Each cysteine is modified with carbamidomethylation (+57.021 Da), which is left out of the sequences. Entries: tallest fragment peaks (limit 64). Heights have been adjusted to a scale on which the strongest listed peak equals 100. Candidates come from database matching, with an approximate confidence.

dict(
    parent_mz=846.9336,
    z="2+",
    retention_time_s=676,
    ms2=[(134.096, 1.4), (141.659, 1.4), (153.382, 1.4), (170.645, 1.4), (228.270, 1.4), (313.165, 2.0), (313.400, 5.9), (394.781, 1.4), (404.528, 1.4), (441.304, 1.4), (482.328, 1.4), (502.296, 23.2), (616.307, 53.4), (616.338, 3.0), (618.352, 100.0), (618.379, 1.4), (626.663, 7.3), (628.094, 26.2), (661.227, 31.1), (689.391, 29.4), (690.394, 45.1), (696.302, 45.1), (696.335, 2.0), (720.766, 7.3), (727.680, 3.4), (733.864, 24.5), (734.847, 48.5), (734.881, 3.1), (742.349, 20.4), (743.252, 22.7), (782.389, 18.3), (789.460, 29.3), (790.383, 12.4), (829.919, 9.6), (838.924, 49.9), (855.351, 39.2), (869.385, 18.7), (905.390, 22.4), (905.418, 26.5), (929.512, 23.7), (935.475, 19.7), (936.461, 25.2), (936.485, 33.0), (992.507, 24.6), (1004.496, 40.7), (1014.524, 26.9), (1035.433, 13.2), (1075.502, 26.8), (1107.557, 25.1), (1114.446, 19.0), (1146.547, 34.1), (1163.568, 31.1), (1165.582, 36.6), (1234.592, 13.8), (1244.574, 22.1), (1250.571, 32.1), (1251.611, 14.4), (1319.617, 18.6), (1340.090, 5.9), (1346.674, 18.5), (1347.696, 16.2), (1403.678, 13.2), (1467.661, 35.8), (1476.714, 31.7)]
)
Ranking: {"IIESSGNGM(+15.99)VASVDVAK": "probable"}
Formula: C70H121N19O27S
Calculated mass: 1691.8400 Da
Error: +7.5 ppm
Intensity explained: 25%
Bonds covered: 7 of 16
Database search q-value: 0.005
Precursor neutral mass: 1691.853 Da
Residues the ladder does not order: I2-S5, G6-N7, S12-K17
Fragment ions:
  618.35 y6
  1146.55 y12-NH3
  1163.57 y12
  689.39 y7
  1075.50 b11
  992.51 y10
  905.39 b9
  1244.57 b13-NH3
  935.48 y9
  1319.62 y14-H2O
  790.38 y16^2+

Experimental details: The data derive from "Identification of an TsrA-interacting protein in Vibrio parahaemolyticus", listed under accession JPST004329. TsrA-His6 immobilised on Ni-NTA beads and incubated with V. parahaemolyticus lysate; bound proteins separated by SDS-PAGE, Coomassie stained, ~17 kDa band excised for LC-MS/MS protein identification. Sample conditions: organism: Vibrio parahaemolyticus; strain: RIMD2210633. Peptides were generated by digestion with trypsin.